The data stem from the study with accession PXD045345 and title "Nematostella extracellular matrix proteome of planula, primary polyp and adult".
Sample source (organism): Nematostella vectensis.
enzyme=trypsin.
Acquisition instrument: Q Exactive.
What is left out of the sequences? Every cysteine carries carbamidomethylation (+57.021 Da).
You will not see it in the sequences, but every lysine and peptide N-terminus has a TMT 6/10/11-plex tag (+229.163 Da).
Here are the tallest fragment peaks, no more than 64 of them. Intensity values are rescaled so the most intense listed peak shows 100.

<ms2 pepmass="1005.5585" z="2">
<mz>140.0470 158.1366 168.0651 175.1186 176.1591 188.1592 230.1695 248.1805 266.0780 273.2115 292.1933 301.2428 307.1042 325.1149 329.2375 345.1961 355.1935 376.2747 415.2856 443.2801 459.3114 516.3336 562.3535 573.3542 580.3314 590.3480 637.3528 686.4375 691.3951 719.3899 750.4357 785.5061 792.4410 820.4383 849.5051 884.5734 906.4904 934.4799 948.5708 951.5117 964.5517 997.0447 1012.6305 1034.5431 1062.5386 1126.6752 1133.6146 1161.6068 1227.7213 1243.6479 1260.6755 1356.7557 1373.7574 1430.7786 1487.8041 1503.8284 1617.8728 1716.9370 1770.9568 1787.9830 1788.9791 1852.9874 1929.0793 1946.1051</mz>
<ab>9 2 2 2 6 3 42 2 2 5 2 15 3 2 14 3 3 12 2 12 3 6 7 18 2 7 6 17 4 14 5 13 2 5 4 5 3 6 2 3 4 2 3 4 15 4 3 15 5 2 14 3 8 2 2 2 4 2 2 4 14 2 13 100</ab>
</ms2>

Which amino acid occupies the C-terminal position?
The residue is lysine (K).

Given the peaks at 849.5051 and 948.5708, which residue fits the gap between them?
The match is valine (V): gap 99.0657, residue mass 99.0684.

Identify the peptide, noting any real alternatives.
VNFETNQVVLGGM[Oxidation]K (confidence 0.99)

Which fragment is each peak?
y1 +K 376.2747
y3 +GM[Oxidation] 580.3314
y4 +G 637.3528
y5 +L 750.4357
y6 +V 849.5051
y7 +V 948.5708
b1 +V 329.2375
b2 +N 443.2801
b3 +F 590.3480
b4 +E 719.3899
b5 +T 820.4383
b6 +N 934.4799
b7 +Q 1062.5386
b8 +V 1161.6068
b9 +V 1260.6755
b10 +L 1373.7574
b11 +G 1430.7786
b12 +G 1487.8041
y2-CH4SO 459.3114
y3-CH4SO 516.3336
y4-CH4SO 573.3542
y5-CH4SO 686.4375
y6-CH4SO 785.5061
y7-CH4SO 884.5734
y8-CH4SO 1012.6305
y9-CH4SO 1126.6752
y10-CH4SO 1227.7213
y11-CH4SO 1356.7557
y12-CH4SO 1503.8284
y13-CH4SO 1617.8728
b9-NH3 1243.6479
a1 301.2428
a2 415.2856
a3 562.3535
a4 691.3951
a5 792.4410
a6 906.4904
a7 1034.5431
a8 1133.6146
parent-NH3 2+ 997.0447
intact tag 230.1695

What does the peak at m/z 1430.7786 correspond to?
For m/z 1430.7786, the assignment is b11: the first 11 residues (VNFETNQVVLG), charge 1+.

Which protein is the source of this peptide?
glutamine--fructose-6-phosphate transaminase (isomerizing) (NEMVEDRAFT_v1g175439, A7SXV0), residues 351 to 364.